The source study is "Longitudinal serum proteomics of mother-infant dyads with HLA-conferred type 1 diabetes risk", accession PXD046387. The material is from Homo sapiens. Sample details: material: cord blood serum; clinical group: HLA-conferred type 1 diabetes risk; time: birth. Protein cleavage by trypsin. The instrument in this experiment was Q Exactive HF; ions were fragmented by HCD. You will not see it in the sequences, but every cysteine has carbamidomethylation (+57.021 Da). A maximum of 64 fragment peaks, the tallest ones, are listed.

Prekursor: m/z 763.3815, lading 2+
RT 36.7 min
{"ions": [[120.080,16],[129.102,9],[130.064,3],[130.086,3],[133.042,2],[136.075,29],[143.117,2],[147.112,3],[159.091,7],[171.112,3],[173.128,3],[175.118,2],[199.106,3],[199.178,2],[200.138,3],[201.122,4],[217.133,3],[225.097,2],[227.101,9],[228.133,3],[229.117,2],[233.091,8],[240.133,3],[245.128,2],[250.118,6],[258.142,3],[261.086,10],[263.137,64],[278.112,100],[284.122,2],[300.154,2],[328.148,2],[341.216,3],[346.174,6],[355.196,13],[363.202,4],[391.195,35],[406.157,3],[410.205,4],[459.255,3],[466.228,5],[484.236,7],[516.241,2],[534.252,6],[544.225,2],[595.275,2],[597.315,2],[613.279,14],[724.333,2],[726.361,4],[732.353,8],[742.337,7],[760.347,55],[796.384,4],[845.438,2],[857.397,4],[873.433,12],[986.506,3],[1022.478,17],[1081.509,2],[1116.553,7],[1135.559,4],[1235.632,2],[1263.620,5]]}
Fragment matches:
b2: 278.112
y2: 263.137
internal-PEKEEF: 760.347
b3: 391.195
Y immonium: 136.075
y8: 1022.478
F immonium: 120.080
internal-PEKEE: 613.279
internal-PEK: 355.196
b2-17: 261.086
internal-PE: 227.101
internal-PEKE: 484.236
b9: 1116.553
a2: 250.118
internal-KEEF: 534.252
b10: 1263.620
y9: 1135.559
a3: 363.202
y6: 796.384
y3: 410.205
internal-NI: 228.133
internal-PE-28: 199.106
internal-EK-18: 240.133
internal-EK: 258.142
internal-NIL: 341.216
internal-EEF: 406.157
internal-NI-28: 200.138
a10: 1235.632
y2-18: 245.128
Assignment: YNILPEKEEFPF [confident, 99%]
Modifications: none
Elemental formula: C74H104N14O21
Precursor mass error: -1.0 ppm
Bonds covered: 6 of 11
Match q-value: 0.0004
Taxon: Homo sapiens
Precursor neutral mass: 1524.748 Da
Cleavage: one end was not made by the enzyme
Order not fixed by the main ion series: Y1-N2, P5-E6, K7-E9, P11-F12